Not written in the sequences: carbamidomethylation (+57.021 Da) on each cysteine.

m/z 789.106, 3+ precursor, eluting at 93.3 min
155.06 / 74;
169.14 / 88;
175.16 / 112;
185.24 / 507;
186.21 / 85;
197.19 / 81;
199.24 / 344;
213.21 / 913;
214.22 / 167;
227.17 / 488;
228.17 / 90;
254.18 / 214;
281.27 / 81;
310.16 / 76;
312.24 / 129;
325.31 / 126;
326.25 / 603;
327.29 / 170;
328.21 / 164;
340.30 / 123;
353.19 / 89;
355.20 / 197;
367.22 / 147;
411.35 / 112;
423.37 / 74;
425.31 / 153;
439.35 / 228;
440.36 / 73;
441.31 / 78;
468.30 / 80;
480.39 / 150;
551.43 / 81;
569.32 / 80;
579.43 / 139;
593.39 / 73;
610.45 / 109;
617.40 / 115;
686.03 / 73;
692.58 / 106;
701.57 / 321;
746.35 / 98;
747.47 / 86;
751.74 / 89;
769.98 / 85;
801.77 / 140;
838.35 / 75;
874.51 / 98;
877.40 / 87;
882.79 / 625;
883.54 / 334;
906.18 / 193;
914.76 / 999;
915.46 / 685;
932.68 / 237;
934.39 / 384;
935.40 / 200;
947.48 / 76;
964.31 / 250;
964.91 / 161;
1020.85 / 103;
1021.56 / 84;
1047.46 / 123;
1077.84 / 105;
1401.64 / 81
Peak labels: 175.16 = y1 +R, 801.77 = y12++, 914.76 = y14++ +PE, 964.31 = y15++ +V, 1020.85 = y16++ +I, 213.21 = b2 +VL, 326.25 = b3 +I, 439.35 = b4 +I, 617.40 = b6-H2O, 185.24 = a2, 411.35 = a4, 440.36 = b4 iso1
Best candidate: VLIIVPETLQHQW[Dioxidation]LVEM[Oxidation]LR, very low

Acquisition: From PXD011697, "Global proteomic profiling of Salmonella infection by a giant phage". The sample analysed here came from Salmonella phage SPN3US. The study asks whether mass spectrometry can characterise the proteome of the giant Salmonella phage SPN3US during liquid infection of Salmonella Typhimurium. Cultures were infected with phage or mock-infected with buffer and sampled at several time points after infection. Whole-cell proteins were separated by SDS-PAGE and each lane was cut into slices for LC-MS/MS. Experimental condition: material: cells; medium: M9CA medium with glucose. Proteolytic enzyme: trypsin. Data were collected on Orbitrap Fusion Lumos. Low-resolution MS/MS; allow 0.5 m/z on fragment masses.